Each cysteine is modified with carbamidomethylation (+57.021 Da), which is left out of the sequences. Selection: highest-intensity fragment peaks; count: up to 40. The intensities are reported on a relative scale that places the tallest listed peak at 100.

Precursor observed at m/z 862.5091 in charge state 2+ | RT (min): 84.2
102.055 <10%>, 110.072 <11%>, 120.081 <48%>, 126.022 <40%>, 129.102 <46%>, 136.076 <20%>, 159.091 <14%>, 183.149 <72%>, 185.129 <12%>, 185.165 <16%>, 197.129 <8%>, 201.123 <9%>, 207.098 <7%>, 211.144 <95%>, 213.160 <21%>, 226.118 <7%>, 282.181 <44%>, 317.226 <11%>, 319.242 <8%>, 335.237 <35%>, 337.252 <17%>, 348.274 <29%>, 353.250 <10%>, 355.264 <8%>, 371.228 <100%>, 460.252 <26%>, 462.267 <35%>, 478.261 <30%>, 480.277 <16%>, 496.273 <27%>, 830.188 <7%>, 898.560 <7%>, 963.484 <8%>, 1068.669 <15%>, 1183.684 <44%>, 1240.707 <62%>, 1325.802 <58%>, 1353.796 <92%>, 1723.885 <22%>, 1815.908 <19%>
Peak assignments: 371.228 -> y4, 213.160 -> b2 +VL, 898.560 -> b8, 1068.669 -> b10 +VA, 1183.684 -> b11 +D, 1240.707 -> b12 +G, 1353.796 -> b13 +L, 185.165 -> a2, 1325.802 -> a13, 282.181 -> PLA internal
Proposed peptide: VLLTMIARVADGLPLAA, probable, 90%
Theoretical neutral mass: 1723.0066 Da; Precursor error: -1.7 ppm; Source protein: Vesicle-trafficking protein SEC22b (Sec22b, O08547); Organism: Mus musculus; Precursor neutral mass: 1723.004 Da; Stretches of unproven order: V1-L2, L3-R8, V9-A10, P14-A17

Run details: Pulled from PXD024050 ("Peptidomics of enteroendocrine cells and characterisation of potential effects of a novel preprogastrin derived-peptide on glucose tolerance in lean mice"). Biological source: Mus musculus. Note that the peptides were measured with no protease digestion. Which instrument? Q Exactive.